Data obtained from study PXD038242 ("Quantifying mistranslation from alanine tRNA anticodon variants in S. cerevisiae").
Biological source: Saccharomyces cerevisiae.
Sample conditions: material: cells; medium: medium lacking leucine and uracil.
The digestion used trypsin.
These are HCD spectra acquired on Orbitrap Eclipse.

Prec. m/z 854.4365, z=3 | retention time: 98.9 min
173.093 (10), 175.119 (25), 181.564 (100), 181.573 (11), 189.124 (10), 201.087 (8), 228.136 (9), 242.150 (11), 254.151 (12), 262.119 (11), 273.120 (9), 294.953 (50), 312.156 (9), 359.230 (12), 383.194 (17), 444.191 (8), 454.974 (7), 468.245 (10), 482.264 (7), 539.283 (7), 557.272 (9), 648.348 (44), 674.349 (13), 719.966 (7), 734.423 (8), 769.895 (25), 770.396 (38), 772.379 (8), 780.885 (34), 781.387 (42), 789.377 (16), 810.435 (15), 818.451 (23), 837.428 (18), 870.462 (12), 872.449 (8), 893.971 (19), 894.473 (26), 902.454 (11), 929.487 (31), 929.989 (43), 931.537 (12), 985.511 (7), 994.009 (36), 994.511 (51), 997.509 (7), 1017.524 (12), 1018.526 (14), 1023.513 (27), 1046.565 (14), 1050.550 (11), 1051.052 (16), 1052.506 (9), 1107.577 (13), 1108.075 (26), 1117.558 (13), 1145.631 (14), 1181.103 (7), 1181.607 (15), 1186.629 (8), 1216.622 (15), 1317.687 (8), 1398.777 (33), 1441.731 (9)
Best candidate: no peptide assigned